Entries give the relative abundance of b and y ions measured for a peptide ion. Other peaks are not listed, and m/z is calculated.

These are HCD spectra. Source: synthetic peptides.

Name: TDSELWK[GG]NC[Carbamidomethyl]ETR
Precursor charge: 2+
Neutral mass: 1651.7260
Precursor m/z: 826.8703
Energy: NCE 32
175.119, 7 = y1+
217.082, 36 = b2+
276.167, 13 = y2+
304.114, 10 = b3+
405.209, 6 = y3+
433.157, 14 = b4+
546.241, 7 = b5+
554.254, 9 = y7++
565.240, 16 = y4+
610.796, 6 = y8++
679.283, 60 = y5+
718.833, 3 = y10++
732.320, 5 = b6+
921.421, 81 = y6+
974.458, 3 = b7+
1107.500, 100 = y7+
1220.584, 33 = y8+
1349.627, 8 = y9+
1436.659, 7 = y10+
//

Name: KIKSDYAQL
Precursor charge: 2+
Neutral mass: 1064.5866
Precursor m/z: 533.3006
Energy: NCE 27
132.102, 15 = y1+
242.186, 10 = b2+
260.160, 28 = y2+
331.198, 6 = y3+
368.205, 2 = b6++
370.281, 9 = b3+
403.724, 15 = b7++
467.753, 100 = b8++
494.261, 3 = y4+
572.340, 11 = b5+
735.404, 19 = b6+
806.441, 83 = b7+
824.415, 19 = y7+
934.499, 32 = b8+
937.499, 15 = y8+
//

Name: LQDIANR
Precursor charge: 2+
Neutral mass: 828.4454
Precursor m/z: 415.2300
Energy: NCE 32
175.119, 12 = y1+
237.145, 1 = y4++
242.150, 12 = b2+
289.162, 7 = y2+
357.177, 8 = b3+
360.199, 26 = y3+
473.283, 40 = y4+
588.310, 100 = y5+
716.369, 22 = y6+
//

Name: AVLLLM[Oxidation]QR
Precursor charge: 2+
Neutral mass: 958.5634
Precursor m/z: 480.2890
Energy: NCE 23
171.113, 54 = b2+
175.119, 7 = y1+
282.152, 2 = y4++
284.197, 64 = b3+
303.178, 7 = y2+
338.694, 8 = y5++
395.236, 89 = y6++
397.281, 19 = b4+
444.770, 4 = y7++
450.213, 30 = y3+
510.365, 4 = b5+
563.297, 100 = y4+
657.400, 3 = b6+
676.381, 82 = y5+
789.465, 91 = y6+
//

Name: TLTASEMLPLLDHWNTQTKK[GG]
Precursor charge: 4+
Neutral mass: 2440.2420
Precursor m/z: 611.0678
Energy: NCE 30
215.139, 13 = b2+
261.156, 7 = y1+
316.187, 3 = b3+
387.224, 1 = b4+
389.251, 4 = y2+
474.256, 1 = b5+
490.298, 4 = y3+
532.283, 18 = y12+++
569.977, 1 = y13+++
578.797, 3 = y8++
603.298, 7 = b6+
618.357, 2 = y4+
636.310, 3 = y9++
692.852, 11 = y10++
719.405, 4 = y5+
734.339, 6 = b7+
749.394, 9 = y11++
797.920, 100 = y12++
833.448, 3 = y6+
847.423, 1 = b8+
854.462, 10 = y13++
919.983, 8 = y14++
984.504, 2 = y15++
1019.527, 4 = y7+
1028.020, 8 = y16++
1057.560, 2 = b10+
1156.586, 2 = y8+
1271.613, 1 = y9+
//